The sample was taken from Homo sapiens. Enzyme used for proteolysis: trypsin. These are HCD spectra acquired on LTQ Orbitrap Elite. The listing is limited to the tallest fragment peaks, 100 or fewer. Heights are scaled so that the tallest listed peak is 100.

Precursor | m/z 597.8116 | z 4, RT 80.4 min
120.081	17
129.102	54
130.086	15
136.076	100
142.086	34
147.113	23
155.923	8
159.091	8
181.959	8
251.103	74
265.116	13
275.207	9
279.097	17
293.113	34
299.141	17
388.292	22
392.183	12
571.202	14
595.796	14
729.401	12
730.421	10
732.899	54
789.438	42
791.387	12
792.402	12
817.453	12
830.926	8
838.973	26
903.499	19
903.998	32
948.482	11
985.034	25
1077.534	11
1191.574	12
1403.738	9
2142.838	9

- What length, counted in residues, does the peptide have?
  20 amino acid residues.

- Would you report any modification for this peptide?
  Yes, acetylation on the N-terminus.

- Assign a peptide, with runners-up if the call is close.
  {"[Acetyl]-VDYYEVLGVQRHASPEDIKK": "99%"}

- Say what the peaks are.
  129.102 y1-H2O
130.086 y1-NH3
136.076 Y immonium
142.086 b1
147.113 y1
251.103 DY-CO internal
265.116 YE-CO internal
275.207 y2
279.097 DY internal
293.113 YE internal
388.292 y3
392.183 a3
571.202 DYYE internal
732.899 y13++
789.438 y14++
838.973 y15++
903.499 y16++
903.998 y16++ 13C
985.034 y17++

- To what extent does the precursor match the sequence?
  The expected m/z is 597.8103, making the error +2.2 ppm.